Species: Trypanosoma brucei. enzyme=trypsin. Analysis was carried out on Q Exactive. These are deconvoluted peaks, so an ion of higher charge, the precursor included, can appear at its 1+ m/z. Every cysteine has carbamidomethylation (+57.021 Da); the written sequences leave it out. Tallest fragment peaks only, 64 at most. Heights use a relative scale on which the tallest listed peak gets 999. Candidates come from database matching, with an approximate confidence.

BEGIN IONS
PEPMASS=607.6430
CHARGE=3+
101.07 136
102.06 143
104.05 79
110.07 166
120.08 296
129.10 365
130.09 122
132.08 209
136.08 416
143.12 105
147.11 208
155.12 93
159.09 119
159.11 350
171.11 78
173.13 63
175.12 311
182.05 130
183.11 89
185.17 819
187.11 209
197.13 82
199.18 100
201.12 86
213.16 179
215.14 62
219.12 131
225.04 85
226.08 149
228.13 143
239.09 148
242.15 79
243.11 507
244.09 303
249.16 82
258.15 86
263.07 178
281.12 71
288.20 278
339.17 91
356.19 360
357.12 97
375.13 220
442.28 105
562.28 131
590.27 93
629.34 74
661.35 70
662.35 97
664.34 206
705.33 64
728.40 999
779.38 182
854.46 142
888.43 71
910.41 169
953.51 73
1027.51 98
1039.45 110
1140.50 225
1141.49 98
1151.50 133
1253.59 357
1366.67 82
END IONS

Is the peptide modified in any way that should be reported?
No, there is none to report.

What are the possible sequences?
VINQILTEMDGMNSKK (prob. 90%)

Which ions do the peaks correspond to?
mz,ion
185.17,a2+
129.10,y1-H2O+
356.19,int. INQ
1253.59,y11+
1140.50,y10+
147.11,y1+
664.34,y6+
779.38,y7+
213.16,b2+
910.41,y8+
102.06,imm. E
101.07,imm. Q
130.09,y1-NH3+
1039.45,y9+
1366.67,y12+
104.05,imm. M

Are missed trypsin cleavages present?
1: after K15.

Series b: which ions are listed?
b2.

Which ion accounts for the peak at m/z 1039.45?
Peak m/z 1039.45 -> y9+: the last 9 residues (EMDGMNSKK), charge 1+.

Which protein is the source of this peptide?
Valosin-containing protein homolog (Tb10.70.1190, Q38B27), residues 587 to 602.